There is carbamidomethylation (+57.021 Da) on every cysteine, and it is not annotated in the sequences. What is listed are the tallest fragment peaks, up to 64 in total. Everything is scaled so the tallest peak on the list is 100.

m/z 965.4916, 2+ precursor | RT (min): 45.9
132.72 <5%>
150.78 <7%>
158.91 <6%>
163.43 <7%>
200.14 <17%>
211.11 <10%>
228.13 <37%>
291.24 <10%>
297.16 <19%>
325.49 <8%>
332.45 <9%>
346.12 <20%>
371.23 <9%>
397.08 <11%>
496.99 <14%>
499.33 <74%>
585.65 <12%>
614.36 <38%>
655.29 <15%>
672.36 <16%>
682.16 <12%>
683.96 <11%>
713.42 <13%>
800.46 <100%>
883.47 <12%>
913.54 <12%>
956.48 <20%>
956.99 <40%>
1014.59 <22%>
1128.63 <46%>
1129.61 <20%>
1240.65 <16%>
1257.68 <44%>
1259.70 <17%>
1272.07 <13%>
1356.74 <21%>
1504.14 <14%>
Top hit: NLSEEVENTISVDRPVK selected as M+1, probability 90%
Modifications: none
Formula: C81H137N23O31
Share of listed intensity explained: 73%
Source protein: Calpain-3 (CAPN3, P20807)
Precursor neutral mass: 1928.969 Da (M+1 peak)
Order not shown by the fragments: N1-L2, S3-E5, R14-K17
Explained peaks: a2 at 200.14 | b2-NH3 at 211.11 | b2 at 228.13 | b3-H2O at 297.16 | int(SEE) at 346.12 | y4 at 499.33 | y5 at 614.36 | b6-NH3 at 655.29 | y6 at 713.42 | y7 at 800.46 | y8 at 913.54 | p-NH3 2+ at 956.48 | p-NH3 2+ isotope at 956.99 | y9 at 1014.59 | y10 at 1128.63 | y11-NH3 at 1240.65 | y11 at 1257.68 | y12 at 1356.74

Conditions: This sample is of Homo sapiens origin. The proteins had been digested by trypsin. Fragmentation was done with HCD.